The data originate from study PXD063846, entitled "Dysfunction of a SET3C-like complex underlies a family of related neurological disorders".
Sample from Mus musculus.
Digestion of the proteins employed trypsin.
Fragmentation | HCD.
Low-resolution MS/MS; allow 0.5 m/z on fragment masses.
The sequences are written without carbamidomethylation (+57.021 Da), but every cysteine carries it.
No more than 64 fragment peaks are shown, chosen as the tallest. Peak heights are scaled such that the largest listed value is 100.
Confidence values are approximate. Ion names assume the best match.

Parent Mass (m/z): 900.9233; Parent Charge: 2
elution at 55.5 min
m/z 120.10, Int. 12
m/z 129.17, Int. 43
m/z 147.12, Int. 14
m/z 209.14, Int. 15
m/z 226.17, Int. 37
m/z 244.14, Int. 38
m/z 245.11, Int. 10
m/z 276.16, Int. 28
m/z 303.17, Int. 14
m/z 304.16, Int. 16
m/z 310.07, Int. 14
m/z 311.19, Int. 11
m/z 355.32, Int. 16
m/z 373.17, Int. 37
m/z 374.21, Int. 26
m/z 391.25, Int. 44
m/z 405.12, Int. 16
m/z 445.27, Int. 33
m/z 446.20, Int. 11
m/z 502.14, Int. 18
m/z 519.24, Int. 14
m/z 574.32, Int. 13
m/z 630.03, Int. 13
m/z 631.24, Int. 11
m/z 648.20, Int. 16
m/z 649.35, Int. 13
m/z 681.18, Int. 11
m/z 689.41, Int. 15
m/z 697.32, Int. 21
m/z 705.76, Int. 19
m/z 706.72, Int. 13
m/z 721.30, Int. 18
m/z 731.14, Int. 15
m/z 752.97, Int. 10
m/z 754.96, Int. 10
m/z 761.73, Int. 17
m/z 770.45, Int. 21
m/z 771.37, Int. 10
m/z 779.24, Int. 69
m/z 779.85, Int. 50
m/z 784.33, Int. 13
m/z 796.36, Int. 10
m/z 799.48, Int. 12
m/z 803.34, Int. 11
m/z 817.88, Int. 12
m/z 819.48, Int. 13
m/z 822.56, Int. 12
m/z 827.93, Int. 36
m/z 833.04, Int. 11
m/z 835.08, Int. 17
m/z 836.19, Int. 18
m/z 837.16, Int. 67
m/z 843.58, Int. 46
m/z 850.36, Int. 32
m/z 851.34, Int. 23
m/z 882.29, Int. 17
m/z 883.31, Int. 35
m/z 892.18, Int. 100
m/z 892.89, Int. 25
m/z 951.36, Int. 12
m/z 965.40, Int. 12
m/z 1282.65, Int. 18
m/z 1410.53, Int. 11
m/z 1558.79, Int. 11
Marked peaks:
147.12	y1+
303.17	y2+
445.27	y4+
574.32	y5+
850.36	y7+
965.40	y8+
1282.65	y11+
779.24	y13++
843.58	y14++
244.14	b2+
391.25	b3+
519.24	b4+
648.20	b5+
836.19	b7+
951.36	b8+
827.93	b14++
129.17	y1-H2O+
226.17	b2-H2O+
373.17	b3-H2O+
502.14	b4-NH3+
731.14	b6-H2O+
721.30	y6+ or a6+
1410.53	y12+ or b12-NH3+
892.18	prec-H2O++
120.10	immonium F
446.20	y4+ 13C
ID: DKFQETSDEFEAARK (prob. 99%)
Elemental formula: C77H117N21O29 | Theoretical neutral mass: 1799.8326 Da | Bonds covered: 11 of 14 | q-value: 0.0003 | From protein: Structural maintenance of chromosomes protein 1A (Smc1a, Q9CU62) | Protein's organism: Mus musculus | Observed mass: 1799.832 Da